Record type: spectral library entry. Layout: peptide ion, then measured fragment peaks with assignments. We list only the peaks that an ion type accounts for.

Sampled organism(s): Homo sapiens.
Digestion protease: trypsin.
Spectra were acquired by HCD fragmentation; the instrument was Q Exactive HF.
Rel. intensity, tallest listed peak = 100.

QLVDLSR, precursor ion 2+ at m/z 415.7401
101.07 6 (a1); 112.09 5 (immonium R-17); 158.09 17 (y1-17); 175.12 48 (y1); 187.11 6 (int VD-28);
201.12 8 (int LS); 214.15 24 (a2); 215.10 15 (int VD); 224.14 45 (b2-18); 225.12 15 (b2-17);
242.15 5 (b2); 245.12 16 (y2-17); 262.15 24 (y2); 324.19 5 (b3-17); 357.23 4 (y3-18);
375.24 89 (y3); 406.74 27 (p-18^2+); 438.23 6 (b4-18); 472.25 4 (y4-18); 473.23 7 (y4-17);
490.26 100 (y4); 589.33 91 (y5); 702.41 8 (y6)
Probability: 0.99

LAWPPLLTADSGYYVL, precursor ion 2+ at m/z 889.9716
132.10 4 (y1); 136.08 100 (immonium Y); 157.13 2 (a2); 159.09 39 (immonium W); 183.15 1 (int PL-28);
185.13 4 (b2); 211.14 2 (int PL); 231.17 11 (y2); 235.14 10 (int YV-28); 258.12 2 (int AW);
263.14 6 (int YV); 299.14 2 (int YY-28); 308.12 2 (int SGY); 308.20 9 (int PPL); 327.13 2 (int YY);
371.21 4 (b3); 384.15 1 (int GYY); 421.28 13 (int PPLL); 468.26 3 (b4); 522.33 5 (int PPLLT);
593.37 2 (int PPLLTA); 678.40 2 (b6); 763.49 3 (a7); 791.48 5 (b7); 1204.63 2 (b12-18);
1222.65 4 (b12); 1385.70 3 (b13)
Probability: 0.99

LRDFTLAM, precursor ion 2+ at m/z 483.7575
104.05 21 (immonium M); 120.08 18 (immonium F); 150.06 100 (y1); 221.10 31 (y2); 253.17 8 (b2-17);
270.19 18 (b2); 385.22 44 (b3); 615.33 9 (b5-18); 633.34 17 (b5); 718.43 40 (a6);
746.42 25 (b6)
Probability: 0.99